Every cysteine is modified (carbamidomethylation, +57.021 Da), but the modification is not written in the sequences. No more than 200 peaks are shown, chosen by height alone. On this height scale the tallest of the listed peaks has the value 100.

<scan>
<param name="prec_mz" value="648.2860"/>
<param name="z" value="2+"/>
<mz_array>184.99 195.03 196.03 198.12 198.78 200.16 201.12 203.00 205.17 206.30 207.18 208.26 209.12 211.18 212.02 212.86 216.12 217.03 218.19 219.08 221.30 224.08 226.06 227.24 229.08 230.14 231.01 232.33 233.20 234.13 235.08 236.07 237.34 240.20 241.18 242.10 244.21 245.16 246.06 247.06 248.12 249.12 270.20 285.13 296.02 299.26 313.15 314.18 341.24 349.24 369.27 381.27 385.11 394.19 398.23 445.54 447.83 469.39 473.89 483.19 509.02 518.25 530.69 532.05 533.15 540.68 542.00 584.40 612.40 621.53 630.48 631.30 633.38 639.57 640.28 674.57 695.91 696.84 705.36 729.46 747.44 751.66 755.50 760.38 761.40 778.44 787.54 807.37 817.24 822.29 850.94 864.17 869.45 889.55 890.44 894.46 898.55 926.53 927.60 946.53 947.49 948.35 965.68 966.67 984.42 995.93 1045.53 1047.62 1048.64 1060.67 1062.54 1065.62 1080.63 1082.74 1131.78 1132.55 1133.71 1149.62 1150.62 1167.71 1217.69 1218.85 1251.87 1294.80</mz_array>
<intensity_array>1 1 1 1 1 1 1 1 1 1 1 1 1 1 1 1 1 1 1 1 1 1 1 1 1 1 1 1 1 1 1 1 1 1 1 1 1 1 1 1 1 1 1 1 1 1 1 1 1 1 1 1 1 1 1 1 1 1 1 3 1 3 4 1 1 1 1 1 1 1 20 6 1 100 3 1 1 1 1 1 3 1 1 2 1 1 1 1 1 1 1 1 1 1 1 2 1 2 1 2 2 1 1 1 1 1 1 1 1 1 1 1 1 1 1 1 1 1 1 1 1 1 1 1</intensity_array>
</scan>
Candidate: QSDAFNDHFSK
ID confidence: high
Modified residues: none; Chemical formula: C56H78N16O20; Calculated mass: 1294.5578 Da; Error: -0.3 ppm; Matched intensity: 58%; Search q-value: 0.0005; Source protein: Signal transduction protein TRAP (traP, Q7A2Q4); Protein's organism: Staphylococcus aureus; Precursor neutral mass: 1294.557 Da; Stretches of unproven order: Q1-D3, N6-D7, H8-K11
Assignments:
| m/z | ion |
|---|---|
| 639.57 | precursor-18^2+ |
| 747.44 | y6 |
| 483.19 | y8^2+ |
| 518.25 | y4 |
| 894.46 | y7 |
| 760.38 | b7-18 |
| 761.40 | b7-18 isotope |

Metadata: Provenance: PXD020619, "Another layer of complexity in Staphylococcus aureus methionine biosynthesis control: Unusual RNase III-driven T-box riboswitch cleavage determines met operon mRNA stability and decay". Sample: Staphylococcus aureus subsp. aureus str. Newman. Experimental condition: strain: Newman; material: cells; medium: chemically defined medium without methionine; treatment: methionine addition after methionine deprivation; dose: 10 mM methionine. Digestion enzyme: trypsin. The fragment scans are low resolution (about ±0.5 m/z).